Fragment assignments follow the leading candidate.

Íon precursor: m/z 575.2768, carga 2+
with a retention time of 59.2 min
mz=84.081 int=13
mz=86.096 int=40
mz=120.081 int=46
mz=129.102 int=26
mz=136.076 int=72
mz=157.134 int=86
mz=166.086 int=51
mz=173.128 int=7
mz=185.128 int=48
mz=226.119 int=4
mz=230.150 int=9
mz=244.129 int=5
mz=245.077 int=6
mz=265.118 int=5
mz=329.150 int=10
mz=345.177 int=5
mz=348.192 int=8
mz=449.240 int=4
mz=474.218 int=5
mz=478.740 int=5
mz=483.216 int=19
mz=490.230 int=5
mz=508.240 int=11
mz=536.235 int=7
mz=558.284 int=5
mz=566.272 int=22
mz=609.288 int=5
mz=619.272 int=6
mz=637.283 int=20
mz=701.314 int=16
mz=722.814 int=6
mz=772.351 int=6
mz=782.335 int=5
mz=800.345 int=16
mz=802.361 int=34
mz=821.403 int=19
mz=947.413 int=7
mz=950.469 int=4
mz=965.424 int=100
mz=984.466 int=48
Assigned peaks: y7 = 965.424, a2 = 157.134, imm. Y = 136.076, y1 = 166.086, b8 = 984.466, b2 = 185.128, imm. F = 120.081, imm. L/I = 86.096, y6 = 802.361, precursor-H2O++ = 566.272, y7++ = 483.216, b7 = 821.403, y5 = 701.314, imm. K-NH3 = 84.081, YTKD internal = 508.240, y2 = 329.150, TK internal = 230.150, b3 = 348.192, KDEY internal = 536.235, y7-H2O = 947.413, DE internal = 245.077, YT internal = 265.118, KD internal = 244.129, TKD internal = 345.177, TKDE internal = 474.218, b4 = 449.240
Best hit: ALYTKDEYF (0.99)
Precursor mass error: +0.0 ppm
Intensity explained: 85%
Backbone bonds with an ion: 5 of 8
Source protein: Insulin receptor substrate 2 (IRS2, Q9Y4H2)
Protein's organism: Homo sapiens
Stretches of unproven order: A1-L2, K5-E7

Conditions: The sample was taken from Homo sapiens. No digest: the peptides were measured without adding a protease. MS2 spectra: HCD, acquired on Orbitrap Fusion.